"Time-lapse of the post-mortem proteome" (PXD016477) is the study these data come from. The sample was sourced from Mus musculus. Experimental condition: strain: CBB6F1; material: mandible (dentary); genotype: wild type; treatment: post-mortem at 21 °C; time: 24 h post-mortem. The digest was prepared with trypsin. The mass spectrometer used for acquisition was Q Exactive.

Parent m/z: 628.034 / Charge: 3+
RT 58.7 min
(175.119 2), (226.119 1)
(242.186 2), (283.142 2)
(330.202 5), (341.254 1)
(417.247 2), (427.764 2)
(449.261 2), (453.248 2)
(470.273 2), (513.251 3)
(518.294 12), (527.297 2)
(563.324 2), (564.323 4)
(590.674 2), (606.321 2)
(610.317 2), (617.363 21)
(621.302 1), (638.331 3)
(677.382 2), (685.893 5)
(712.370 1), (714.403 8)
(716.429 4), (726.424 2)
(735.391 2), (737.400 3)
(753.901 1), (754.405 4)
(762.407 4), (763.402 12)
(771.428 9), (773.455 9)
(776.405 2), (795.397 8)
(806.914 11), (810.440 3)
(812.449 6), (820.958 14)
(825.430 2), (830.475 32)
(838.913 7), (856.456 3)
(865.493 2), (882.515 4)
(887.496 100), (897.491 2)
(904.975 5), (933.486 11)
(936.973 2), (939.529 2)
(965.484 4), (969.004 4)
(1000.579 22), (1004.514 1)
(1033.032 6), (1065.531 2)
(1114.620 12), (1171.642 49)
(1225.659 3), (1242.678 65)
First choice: IKVNGKAGNLGGGVVTIER [very high, 99%]
Modified residues: none | Matched intensity: 73% | Source protein: Large ribosomal subunit protein eL22 (Rpl22, P67984) | Position in protein: 47-65 | Organism: Mus musculus
Ions assigned: 175.12 = y1, 242.19 = b2, 341.25 = b3, 417.25 = y3, 518.29 = y4, 617.36 = y5, 677.38 = y14-NH3^2+, 685.89 = y14^2+, 714.40 = y15^2+, 716.43 = y6, 771.43 = y16^2+, 773.46 = y7, 820.96 = y17^2+, 830.48 = y8, 865.49 = b9-NH3, 882.52 = b9, 887.50 = y9, 1000.58 = y10, 1114.62 = y11, 1171.64 = y12, 1225.66 = y13-NH3, 1242.68 = y13